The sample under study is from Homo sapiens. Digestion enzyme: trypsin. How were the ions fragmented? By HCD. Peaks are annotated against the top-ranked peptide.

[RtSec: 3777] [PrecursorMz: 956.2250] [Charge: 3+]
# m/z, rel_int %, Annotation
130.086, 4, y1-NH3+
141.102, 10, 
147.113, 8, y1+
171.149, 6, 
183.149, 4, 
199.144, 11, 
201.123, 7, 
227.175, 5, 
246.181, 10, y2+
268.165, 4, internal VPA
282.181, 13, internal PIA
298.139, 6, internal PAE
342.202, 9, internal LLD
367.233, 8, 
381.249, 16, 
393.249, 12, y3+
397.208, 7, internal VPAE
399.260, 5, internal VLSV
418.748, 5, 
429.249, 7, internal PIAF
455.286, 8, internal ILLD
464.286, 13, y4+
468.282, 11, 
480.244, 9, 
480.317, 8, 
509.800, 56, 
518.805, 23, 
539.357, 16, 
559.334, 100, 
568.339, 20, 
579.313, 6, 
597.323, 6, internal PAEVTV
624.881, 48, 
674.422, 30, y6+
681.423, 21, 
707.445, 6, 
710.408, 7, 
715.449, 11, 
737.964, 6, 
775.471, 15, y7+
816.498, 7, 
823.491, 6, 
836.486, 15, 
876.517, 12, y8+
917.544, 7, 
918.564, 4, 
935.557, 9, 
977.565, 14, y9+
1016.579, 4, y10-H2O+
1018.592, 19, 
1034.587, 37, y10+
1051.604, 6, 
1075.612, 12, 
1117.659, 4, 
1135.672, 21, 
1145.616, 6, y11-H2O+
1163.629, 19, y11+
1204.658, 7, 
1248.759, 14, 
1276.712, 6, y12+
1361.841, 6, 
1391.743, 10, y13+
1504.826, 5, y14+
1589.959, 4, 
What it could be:
1) (+42.01)-VVLSVPAEVTVILLDIEGTTTPIAFVK 90%
Mods: acetylation on the N-terminus
Formula: C134H224N28O40
Calculated monoisotopic mass: 2865.6355 Da
Cleavages seen: 13 of 26
Taxon: Homo sapiens
Observed mass: 2865.653 Da
Order not fixed by the main ion series: V1-L13, P22-I23